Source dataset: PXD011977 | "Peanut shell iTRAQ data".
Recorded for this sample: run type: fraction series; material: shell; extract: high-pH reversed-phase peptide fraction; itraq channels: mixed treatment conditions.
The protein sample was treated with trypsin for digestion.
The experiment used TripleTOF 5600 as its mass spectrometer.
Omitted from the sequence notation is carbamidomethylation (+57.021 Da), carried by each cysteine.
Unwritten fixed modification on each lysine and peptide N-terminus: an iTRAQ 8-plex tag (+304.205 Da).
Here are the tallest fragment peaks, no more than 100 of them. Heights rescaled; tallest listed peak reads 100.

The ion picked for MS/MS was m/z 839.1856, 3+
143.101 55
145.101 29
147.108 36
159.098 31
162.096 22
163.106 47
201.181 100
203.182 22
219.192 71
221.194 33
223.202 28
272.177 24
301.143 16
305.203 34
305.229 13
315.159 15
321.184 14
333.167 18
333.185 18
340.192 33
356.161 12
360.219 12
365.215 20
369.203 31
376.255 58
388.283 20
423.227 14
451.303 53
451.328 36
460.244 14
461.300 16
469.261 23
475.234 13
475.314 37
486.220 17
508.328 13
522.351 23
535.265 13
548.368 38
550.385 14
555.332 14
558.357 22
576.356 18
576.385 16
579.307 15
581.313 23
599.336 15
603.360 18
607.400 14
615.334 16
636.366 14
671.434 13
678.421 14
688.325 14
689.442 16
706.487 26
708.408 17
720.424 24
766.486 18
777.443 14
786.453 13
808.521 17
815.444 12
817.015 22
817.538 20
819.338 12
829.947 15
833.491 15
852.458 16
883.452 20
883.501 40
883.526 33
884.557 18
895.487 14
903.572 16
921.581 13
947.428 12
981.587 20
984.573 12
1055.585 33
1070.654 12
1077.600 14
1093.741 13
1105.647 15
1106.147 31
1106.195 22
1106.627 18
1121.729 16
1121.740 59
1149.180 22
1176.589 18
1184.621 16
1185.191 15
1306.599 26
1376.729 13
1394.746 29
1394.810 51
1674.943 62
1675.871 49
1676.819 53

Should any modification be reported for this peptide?
No, none to report.

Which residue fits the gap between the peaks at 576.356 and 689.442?
A difference of 113.086 is observed; it matches leucine or isoleucine (L/I), residue mass 113.084.

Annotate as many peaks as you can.
- 376.255: b1
- 475.314: b2
- 548.368: a3
- 558.357: b3-H2O
- 576.356: b3
- 671.434: b4-H2O
- 689.442: b4
- 766.486: b9^2
- 786.453: y4
- 817.015: b10^2
- 833.491: precursor-NH3^3
- 883.526: y5
- 984.573: y6
- 1055.585: y7
- 1070.654: y14^2
- 1121.740: b5
- 1394.810: y10

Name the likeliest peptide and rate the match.
AVTLKPIEATPSTFK (confidence 0.99)